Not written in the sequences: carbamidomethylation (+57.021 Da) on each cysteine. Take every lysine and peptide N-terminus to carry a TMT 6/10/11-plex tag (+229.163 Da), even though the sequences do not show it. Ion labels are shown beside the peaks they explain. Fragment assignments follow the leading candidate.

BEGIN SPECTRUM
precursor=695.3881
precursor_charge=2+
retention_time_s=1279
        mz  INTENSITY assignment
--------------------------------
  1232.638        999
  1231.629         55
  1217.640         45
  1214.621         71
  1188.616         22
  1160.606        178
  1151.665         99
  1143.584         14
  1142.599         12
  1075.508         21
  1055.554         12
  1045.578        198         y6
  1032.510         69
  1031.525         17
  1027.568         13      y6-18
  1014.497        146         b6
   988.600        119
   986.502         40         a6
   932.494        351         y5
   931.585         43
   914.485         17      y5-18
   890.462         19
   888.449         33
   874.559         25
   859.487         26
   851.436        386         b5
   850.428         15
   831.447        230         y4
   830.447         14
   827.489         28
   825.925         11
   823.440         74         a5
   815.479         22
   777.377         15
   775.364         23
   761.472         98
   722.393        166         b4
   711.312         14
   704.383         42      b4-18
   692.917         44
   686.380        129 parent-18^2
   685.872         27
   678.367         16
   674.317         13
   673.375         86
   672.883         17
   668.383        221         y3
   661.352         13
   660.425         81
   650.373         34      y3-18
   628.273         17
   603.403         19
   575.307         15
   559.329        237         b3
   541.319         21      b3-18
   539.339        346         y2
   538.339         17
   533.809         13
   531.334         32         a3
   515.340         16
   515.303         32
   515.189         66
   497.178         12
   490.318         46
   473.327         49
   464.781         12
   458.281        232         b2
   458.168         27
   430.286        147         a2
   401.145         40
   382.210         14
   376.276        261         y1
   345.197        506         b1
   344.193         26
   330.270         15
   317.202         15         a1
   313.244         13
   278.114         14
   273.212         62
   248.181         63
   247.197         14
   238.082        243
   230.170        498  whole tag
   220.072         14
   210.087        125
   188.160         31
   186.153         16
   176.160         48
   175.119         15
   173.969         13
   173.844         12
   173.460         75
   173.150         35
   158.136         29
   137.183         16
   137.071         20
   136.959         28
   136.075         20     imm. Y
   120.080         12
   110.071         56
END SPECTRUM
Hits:
- DITYEYK 0.99
Modifications: only the fixed ones | Chemical formula: C59[13C]8H102N10[15N]2O19 | Precursor error: +1.7 ppm | Explained intensity: 53% | Bonds covered: 6 of 6 | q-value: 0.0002 | Organism: Homo sapiens | Order not fixed by the main ion series: none

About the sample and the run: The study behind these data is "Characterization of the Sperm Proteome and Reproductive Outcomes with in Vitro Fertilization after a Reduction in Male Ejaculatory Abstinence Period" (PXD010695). The sample was obtained from Homo sapiens. Experimental condition: material: sperm from semen; clinical group: normal. Proteins were proteolysed with trypsin. Instrument and fragmentation method: Orbitrap Fusion, HCD.